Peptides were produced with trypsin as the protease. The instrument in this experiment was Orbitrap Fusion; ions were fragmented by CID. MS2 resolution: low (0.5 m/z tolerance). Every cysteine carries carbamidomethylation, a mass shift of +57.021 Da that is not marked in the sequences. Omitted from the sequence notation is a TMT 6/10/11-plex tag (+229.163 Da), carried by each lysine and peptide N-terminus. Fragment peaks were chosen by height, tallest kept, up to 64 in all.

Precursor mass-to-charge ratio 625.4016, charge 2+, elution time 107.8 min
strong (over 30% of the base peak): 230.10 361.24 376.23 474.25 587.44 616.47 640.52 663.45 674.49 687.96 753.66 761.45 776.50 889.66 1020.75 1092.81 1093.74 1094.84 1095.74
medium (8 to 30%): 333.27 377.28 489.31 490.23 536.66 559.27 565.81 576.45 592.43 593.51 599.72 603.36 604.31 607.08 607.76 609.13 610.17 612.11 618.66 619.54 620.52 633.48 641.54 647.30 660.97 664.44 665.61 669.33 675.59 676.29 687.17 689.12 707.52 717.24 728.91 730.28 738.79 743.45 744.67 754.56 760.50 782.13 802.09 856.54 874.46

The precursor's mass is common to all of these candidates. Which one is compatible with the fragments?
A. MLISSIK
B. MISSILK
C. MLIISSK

Answer: A
b and y ions matched to peaks: 12 for A, 9 for B and 8 for C.

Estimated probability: 99%
Ion assignments:
333.27	a1
361.24	b1
376.23	y1
377.28	y1 iso1
474.25	b2
489.31	y2
576.45	y3
587.44	b3
616.47	parent-H2O(2+)
663.45	y4
664.44	y4 iso1
674.49	b4
675.59	b4 iso1
743.45	b5-H2O
761.45	b5
776.50	y5
856.54	b6-H2O
874.46	b6
889.66	y6